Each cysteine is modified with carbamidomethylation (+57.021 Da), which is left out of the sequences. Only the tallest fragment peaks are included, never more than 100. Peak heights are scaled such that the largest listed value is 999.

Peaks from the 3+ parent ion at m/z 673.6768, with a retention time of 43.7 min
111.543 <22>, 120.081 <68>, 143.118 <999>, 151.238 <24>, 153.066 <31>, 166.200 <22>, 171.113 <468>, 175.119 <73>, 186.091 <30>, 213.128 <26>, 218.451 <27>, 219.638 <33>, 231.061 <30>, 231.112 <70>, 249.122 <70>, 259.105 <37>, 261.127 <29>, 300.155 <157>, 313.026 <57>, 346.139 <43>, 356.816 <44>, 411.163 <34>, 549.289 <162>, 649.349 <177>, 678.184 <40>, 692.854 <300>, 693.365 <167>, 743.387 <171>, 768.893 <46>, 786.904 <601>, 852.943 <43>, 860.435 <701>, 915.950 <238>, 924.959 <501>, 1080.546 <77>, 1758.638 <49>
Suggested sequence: AVEFSTSSLSYTVQSTRR
How sure: fairly confident
Mods: none | Molecular formula: C86H139N25O31 | Monoisotopic mass: 2018.0069 Da | Protein: Primary cilium assembly protein FAM149B1 (FAM149B1, Q96BN6) | Protein positions: 401-418 | Species: Homo sapiens | Measured neutral mass: 2018.009 Da
Identified fragments: 175.12 [y1] | 549.29 [y9++] | 649.35 [y11++] | 743.39 [y13++] | 786.90 [y14++] | 860.44 [y15++] | 924.96 [y16++] | 171.11 [b2] | 300.16 [b3] | 1080.55 [y9-NH3] | 915.95 [y16-H2O++] | 143.12 [a2] | 120.08 [imm F]

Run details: Taxonomy: Homo sapiens. Digested with trypsin. Note that fragmentation was by HCD.